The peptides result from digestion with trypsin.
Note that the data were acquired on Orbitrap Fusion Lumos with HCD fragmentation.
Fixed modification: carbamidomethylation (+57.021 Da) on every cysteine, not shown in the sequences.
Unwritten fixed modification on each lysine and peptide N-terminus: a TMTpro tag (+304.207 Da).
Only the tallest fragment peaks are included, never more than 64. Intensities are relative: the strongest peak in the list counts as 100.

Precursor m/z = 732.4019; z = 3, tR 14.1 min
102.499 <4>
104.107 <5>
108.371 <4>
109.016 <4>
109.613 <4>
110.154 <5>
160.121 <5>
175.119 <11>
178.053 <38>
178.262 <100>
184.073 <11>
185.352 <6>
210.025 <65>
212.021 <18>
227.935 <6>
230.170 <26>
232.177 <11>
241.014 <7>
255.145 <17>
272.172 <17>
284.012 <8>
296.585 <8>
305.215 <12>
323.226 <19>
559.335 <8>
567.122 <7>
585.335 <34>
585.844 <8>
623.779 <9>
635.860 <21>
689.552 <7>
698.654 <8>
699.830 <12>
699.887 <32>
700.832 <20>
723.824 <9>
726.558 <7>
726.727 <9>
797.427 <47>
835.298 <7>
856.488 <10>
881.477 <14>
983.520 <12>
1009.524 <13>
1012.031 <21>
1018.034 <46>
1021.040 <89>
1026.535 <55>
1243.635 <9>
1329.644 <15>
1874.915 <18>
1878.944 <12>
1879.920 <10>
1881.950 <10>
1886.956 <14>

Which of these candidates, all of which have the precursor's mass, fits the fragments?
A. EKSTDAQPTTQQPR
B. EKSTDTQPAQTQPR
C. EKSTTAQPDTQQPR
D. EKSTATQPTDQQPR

Best fit: B
Matches among the b and y ions: 6 for A, 9 for B, 4 for C and 4 for D.

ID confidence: confident
Fragment matches: [(175.119, "y(1)"), (255.145, "y(2)-17"), (272.172, "y(2)"), (305.215, "tag ion"), (585.335, "b(5)^2+"), (635.860, "b(6)^2+"), (699.887, "b(7)^2+"), (726.727, "parent-17^3+"), (797.427, "y(7)"), (881.477, "y(13)^2+"), (1026.535, "y(9)"), (1329.644, "y(12)")]